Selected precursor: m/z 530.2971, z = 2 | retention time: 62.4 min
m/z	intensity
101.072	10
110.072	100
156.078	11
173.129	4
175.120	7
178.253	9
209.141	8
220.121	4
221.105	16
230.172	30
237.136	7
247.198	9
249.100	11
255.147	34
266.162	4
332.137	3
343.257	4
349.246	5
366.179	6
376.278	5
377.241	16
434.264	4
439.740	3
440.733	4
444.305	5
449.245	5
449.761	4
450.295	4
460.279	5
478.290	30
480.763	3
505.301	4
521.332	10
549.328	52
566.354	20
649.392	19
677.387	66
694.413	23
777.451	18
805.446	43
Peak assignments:
mz,ion
255.147,y2
377.241,b1
478.290,b2
549.328,b3
677.387,b4
805.446,b5
237.136,y2-H2O
366.179,y3-NH3
460.279,b2-H2O
349.246,a1
450.295,a2
521.332,a3
649.392,a4
777.451,a5
101.072,immonium Q
110.072,immonium H
230.172,intact tag
Top candidate: (+229.16)-FTAQQHV 95%
Chemical formula: C45[13C]4H75N12[15N]O13
Calculated monoisotopic mass: 1058.5712 Da
Intensity explained: 73%
Measured neutral mass: 1058.580 Da
Specificity: one end was not made by the enzyme
Order not shown by the fragments: H6-V7

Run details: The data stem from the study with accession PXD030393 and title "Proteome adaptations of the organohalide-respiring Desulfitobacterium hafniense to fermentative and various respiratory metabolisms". Species: Desulfitobacterium hafniense DCB-2. For digestion, trypsin was used. The instrument in this experiment was Orbitrap Fusion Lumos; ions were fragmented by HCD.